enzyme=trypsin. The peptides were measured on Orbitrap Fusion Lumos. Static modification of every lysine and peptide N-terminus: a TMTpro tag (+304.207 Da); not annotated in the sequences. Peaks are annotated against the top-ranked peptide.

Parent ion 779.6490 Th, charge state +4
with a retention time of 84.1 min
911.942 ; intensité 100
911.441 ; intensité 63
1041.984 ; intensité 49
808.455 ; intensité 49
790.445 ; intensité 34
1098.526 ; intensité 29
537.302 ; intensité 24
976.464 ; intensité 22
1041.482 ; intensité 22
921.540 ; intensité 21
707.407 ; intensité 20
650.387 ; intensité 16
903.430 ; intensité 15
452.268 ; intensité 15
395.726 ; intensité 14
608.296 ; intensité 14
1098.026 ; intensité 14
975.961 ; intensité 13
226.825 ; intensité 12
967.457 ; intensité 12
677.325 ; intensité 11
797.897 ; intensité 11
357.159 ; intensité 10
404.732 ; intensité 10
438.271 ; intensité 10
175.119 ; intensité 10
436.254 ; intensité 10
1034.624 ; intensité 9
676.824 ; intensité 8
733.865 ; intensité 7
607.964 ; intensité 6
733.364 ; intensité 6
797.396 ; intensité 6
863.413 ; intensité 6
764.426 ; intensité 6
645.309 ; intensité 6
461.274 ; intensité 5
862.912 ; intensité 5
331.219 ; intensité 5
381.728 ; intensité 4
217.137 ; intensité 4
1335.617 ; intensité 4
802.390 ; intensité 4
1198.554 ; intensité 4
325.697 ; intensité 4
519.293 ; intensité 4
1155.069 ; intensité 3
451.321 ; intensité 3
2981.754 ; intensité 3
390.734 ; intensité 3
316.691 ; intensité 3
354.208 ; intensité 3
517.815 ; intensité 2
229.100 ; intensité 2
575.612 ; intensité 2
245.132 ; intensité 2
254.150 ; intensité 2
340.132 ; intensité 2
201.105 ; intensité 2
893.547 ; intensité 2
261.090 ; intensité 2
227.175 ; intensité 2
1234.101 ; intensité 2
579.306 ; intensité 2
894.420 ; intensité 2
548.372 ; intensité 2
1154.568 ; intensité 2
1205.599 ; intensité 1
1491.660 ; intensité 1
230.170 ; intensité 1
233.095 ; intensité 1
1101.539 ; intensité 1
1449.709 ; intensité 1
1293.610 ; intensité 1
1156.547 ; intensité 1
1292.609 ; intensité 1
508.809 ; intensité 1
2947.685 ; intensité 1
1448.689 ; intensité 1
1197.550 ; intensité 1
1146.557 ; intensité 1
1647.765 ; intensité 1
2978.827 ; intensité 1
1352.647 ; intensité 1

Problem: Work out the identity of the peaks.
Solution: 175.119 -> y1 +R | 331.219 -> y2 +R | 802.390 -> y6 | 1101.539 -> y9 +IGE | 608.296 -> y10 2+ +N | 1352.647 -> y11 +H | 676.824 -> y11 2+ | 733.364 -> y12 2+ +I | 797.396 -> y13 2+ +Q | 862.912 -> y14 2+ +M | 575.612 -> y14 3+ | 911.441 -> y15 2+ +P | 607.964 -> y15 3+ | 975.961 -> y16 2+ +E | 1041.482 -> y17 2+ +M | 1098.026 -> y18 2+ +L | 1154.568 -> y19 2+ +I | 436.254 -> b1 +M | 537.302 -> b2 +T | 650.387 -> b3 +I | 707.407 -> b4 +G | 808.455 -> b5 +T | 921.540 -> b6 +I | 1034.624 -> b7 +L | 1198.554 -> y10-NH3 | 1335.617 -> y11-NH3 | 1448.689 -> y12-NH3 | 967.457 -> y16-NH3 2+ | 519.293 -> b2-H2O | 790.445 -> b5-H2O | 893.547 -> a6 | 201.105 -> internal PM-CO | 217.137 -> internal LM-CO | 227.175 -> internal IL | 229.100 -> internal PM | 233.095 -> internal ME-CO | 245.132 -> internal LM | 261.090 -> internal ME | 357.159 -> internal PMQ | 677.325 -> y11 2+ 13C | 733.865 -> y12 2+ 13C | 797.897 -> y13 2+ 13C | 863.413 -> y14 2+ 13C | 911.942 -> y15 2+ 13C | 976.464 -> y16 2+ 13C | 1041.984 -> y17 2+ 13C | 1098.526 -> y18 2+ 13C | 1155.069 -> y19 2+ 13C

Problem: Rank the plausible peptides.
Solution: MTIGTILMEPMQIHNIGENNNERR 99%

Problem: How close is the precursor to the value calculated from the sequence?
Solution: Theoretical m/z = 779.6497, thus error = -0.9 ppm.

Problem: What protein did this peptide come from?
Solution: ABC-type dipeptide transport system, ATPase component (dppD, Q6MNM5), residues 409 to 432.

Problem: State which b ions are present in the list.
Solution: b1, b2, b3, b4, b5, b6 and b7.

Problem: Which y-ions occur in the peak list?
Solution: y1, y2, y6, y9, y10, y11, y12, y13, y14, y15, y16, y17, y18 and y19.